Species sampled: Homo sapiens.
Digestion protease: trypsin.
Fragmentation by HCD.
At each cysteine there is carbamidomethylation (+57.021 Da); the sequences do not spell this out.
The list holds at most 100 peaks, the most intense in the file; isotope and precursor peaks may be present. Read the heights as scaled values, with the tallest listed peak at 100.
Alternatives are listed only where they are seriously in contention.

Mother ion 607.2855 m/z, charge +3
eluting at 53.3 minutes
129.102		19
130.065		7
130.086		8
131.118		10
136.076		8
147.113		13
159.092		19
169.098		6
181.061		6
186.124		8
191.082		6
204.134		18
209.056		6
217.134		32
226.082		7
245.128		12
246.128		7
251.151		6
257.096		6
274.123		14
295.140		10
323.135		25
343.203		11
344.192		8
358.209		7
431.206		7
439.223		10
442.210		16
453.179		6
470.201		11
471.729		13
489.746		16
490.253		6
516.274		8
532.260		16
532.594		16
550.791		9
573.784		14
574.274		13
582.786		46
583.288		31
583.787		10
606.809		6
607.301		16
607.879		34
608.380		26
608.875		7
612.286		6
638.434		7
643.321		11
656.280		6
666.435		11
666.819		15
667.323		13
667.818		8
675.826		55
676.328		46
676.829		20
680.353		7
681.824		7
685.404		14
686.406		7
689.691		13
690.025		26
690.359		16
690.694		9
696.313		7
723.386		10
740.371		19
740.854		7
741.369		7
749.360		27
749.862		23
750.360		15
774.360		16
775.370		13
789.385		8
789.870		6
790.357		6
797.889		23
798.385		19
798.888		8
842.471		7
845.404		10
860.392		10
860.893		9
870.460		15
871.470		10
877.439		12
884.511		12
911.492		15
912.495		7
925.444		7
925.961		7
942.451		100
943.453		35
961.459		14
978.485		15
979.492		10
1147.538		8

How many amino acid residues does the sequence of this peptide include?
14 amino acid residues.

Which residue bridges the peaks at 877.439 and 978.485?
The separation is 101.046, consistent with threonine (T) at residue mass 101.048.

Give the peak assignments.
147.113,y1+
204.134,y2+
877.439,y7+
439.223,y7++
978.485,y8+
489.746,y8++
582.786,y9++
675.826,y10++
749.360,y11++
797.889,y12++
532.260,y12+++
226.082,b2+
323.135,b3+
470.201,b4+
656.280,b5+
129.102,y1-H2O+
130.086,y1-NH3+
186.124,y2-H2O+
961.459,y8-NH3+
1147.538,y9-NH3+
573.784,y9-H2O++
574.274,y9-NH3++
666.819,y10-H2O++
740.854,y11-NH3++
209.056,b2-NH3+
453.179,b4-NH3+
295.140,a3+
442.210,a4+
217.134,int. PF-CO
245.128,int. PF
431.206,int. PFW
159.092,imm(W)
532.594,y12+++ 13C
583.288,y9++ 13C
583.787,y9++ 13C2
667.323,y10-H2O++ 13C
676.328,y10++ 13C
676.829,y10++ 13C2
749.862,y11++ 13C
750.360,y11++ 13C2
798.385,y12++ 13C
798.888,y12++ 13C2
979.492,y8+ 13C

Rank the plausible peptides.
[Gln->pyro-Glu]-QNPFWWTHQRHDGK
Match confidence: very strong, 99%